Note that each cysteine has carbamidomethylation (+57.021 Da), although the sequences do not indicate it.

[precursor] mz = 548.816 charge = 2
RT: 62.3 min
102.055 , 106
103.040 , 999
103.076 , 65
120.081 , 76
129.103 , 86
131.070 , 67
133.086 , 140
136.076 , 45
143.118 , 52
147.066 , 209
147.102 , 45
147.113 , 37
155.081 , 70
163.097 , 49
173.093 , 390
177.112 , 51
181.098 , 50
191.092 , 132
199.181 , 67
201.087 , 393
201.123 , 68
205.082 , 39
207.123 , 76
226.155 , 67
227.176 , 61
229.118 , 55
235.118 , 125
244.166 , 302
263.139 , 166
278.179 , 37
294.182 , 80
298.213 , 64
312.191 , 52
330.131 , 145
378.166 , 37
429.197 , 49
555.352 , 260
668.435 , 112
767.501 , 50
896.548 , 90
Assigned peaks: 147.113 = y(1) +K, 244.166 = y(2) +P, 555.352 = y(5) +PTI, 278.179 = y(5)++, 668.435 = y(6) +L, 767.501 = y(7) +V, 896.548 = y(8) +E, 201.087 = b(2) +AE, 330.131 = b(3) +E, 429.197 = b(4) +V, 129.103 = y(1)-H2O, 226.155 = y(2)-H2O, 173.093 = a(2), 294.182 = int. LPT-H2O, 312.191 = int. LPT, 102.055 = imm. E
Shortlist:
#1 AEEVLPTIPK: 99%
Modified residues: none | Molecular formula: C50H85N11O16 | Monoisotopic mass: 1095.6176 Da | Matched intensity: 45% | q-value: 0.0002 | Measured neutral mass: 1095.617 Da | Order not shown by the fragments: A1-E2, P6-I8

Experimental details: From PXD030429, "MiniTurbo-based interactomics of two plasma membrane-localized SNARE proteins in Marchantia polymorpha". The sample was taken from Marchantia polymorpha. Streptavidin or Myc-Trap pulldown, on-bead trypsin digestion, stage-tip desalting; nanoLC C18 (EASY-nLC) coupled to Q Exactive (Plus), DDA Top10/Top15 HCD. The proteins underwent trypsin digestion. Instrument: Q Exactive, HCD.